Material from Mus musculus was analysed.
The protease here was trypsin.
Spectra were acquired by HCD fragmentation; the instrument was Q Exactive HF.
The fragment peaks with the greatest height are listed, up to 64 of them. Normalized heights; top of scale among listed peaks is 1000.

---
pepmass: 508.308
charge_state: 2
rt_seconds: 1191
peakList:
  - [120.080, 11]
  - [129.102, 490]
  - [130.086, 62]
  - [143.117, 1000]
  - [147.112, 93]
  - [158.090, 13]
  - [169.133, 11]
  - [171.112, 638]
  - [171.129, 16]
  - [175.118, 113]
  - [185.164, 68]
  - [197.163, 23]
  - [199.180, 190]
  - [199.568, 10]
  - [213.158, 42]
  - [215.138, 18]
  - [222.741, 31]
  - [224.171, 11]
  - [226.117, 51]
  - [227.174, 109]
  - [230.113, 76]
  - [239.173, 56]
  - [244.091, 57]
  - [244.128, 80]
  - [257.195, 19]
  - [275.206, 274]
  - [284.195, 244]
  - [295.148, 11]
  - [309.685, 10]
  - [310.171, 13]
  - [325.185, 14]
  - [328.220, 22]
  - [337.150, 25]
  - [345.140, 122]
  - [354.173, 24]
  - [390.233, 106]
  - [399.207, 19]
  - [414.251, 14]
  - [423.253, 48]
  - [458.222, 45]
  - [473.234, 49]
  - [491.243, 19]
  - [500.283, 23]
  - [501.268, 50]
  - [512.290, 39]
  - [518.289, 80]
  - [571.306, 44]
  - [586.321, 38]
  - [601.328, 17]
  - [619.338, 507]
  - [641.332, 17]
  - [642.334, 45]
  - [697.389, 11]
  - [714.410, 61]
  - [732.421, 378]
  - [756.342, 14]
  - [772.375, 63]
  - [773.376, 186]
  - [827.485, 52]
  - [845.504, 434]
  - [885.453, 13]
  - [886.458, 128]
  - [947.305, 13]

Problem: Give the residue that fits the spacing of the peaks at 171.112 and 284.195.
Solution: The two peaks differ by 113.083; this matches leucine or isoleucine (L/I), residue mass 113.084.

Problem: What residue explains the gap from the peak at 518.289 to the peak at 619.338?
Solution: Gap: 101.049 | Match: threonine (T) | Residue mass: 101.048

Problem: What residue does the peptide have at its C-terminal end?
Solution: K (lysine).

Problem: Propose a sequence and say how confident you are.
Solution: AVLLTQDKK, 0.99

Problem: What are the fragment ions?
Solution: y1 (147.112), y2 (275.206), y3 (390.233), y4 (518.289), y5 (619.338), y5 2+ (310.171), y6 (732.421), y7 (845.504), y7 2+ (423.253), b2 (171.112), b3 (284.195), y1-H2O (129.102), y1-NH3 (130.086), y2-H2O (257.195), y4-H2O (500.283), y4-NH3 (501.268), y5-H2O (601.328), y6-H2O (714.410), y7-H2O 2+ (414.251), a2 (143.117), internal VL-CO (185.164), internal LL-CO (199.180), internal VL (213.158), internal LT (215.138), internal LL (227.174), internal TQ (230.113), internal QD (244.091), internal DK (244.128), internal LLT (328.220), internal TQD (345.140), internal LTQD (458.222), internal TQDK (473.234)
Further peaks fit a co-eluting peptide: KLMELSHR, charge 2, m/z 507.28; its peaks: y1 (175.118), y3 (399.207), y4 (512.290), y5 (641.332), y6 (772.375), y7 (885.453)